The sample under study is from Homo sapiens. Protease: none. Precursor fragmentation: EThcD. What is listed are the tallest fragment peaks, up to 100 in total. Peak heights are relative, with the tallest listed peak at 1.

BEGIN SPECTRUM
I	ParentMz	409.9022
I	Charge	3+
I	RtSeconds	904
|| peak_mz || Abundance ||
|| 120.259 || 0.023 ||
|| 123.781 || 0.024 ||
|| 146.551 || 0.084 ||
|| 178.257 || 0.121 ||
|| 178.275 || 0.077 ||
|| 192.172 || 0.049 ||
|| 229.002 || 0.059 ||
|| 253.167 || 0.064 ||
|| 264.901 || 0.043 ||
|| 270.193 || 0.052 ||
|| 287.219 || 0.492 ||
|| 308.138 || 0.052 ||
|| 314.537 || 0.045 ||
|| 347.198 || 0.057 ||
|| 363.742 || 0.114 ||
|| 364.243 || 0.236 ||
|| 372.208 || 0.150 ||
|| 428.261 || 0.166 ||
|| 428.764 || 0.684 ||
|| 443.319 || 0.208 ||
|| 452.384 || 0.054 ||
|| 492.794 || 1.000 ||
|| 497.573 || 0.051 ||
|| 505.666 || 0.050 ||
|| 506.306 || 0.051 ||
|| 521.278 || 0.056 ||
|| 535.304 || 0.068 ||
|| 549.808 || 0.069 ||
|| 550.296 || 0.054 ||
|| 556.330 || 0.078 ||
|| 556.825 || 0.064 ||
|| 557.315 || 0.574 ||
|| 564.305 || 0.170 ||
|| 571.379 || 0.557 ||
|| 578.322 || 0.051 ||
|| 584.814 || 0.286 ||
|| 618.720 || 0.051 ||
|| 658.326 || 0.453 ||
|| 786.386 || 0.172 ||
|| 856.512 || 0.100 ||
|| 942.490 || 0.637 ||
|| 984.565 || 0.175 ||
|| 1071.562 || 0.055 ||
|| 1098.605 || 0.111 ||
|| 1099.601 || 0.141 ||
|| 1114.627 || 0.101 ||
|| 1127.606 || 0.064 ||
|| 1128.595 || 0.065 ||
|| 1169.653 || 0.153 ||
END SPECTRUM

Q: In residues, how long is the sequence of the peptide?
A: It contains 9 residues.

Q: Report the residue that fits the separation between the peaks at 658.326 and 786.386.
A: Observed 128.060, residue mass 128.059, matched to glutamine (Q).

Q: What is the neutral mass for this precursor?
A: It comes to 1226.685 Da, via (m/z − 1.00728) × 3.

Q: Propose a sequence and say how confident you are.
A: {"LRRQREQEI": "99%"}

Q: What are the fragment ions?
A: y8³⁺ (372.208); z5 (658.326); z6 (786.386); z7 (942.490); b2 (270.193); c2 (287.219); c3 (443.319); c4 (571.379); c5²⁺ (364.243); c6 (856.512); c6²⁺ (428.764); c7²⁺ (492.794); c8²⁺ (557.315); z8+H (1099.601); b2-NH3 (253.167)